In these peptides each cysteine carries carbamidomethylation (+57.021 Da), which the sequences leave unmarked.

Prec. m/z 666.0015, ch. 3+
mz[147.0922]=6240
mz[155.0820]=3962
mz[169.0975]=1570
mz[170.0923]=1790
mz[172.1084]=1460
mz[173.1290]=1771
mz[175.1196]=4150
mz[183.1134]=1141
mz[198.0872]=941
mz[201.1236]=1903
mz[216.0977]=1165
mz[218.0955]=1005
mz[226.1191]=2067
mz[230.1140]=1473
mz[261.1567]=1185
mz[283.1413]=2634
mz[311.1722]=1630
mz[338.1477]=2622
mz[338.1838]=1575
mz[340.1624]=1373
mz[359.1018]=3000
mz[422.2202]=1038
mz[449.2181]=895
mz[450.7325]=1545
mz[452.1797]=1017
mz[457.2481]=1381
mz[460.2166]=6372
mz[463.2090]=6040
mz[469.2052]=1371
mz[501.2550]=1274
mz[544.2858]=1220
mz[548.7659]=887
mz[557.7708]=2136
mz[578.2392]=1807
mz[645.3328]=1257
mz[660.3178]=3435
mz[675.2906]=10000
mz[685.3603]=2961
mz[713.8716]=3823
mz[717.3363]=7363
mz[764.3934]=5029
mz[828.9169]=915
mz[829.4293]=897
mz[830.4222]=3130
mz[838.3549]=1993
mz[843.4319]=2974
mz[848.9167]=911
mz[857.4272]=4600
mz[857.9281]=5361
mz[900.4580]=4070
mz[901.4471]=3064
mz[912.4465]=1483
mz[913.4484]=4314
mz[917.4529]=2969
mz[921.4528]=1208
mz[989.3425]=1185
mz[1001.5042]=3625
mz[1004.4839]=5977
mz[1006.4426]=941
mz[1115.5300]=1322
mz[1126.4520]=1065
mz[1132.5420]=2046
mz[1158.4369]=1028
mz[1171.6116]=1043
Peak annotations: y4+ 460.2166 | y18++ iso1 857.9281 | y16++ 764.3934 | y18++ 857.4272 | y1+ 175.1196 | y9+ 900.4580 | b2+ 155.0820 | y15++ 713.8716 | y10+ 1001.5042 | p-NH3+++ 660.3178 | y8+ 843.4319 | y14++ 685.3603 | b3+ 283.1413 | y9++ 450.7325 | y19-H2O++ 912.4465 | b4+ 340.1624 | b5+ 469.2052 | y10++ 501.2550 | y6+ 645.3328 | y19++ 921.4528 | y12+ 1171.6116 | y8++ 422.2202 | b5-NH3+ 452.1797 | y17++ 828.9169 | y18-NH3++ 848.9167
Call: GPQGETGPTGLTGPTGKP[Oxidation]GDR (prob. 70%)

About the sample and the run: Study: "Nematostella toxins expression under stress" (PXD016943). The sample was sourced from Nematostella vectensis. The enzyme used for digestion was trypsin. For these measurements the instrument was Q Exactive and fragmentation was done by HCD.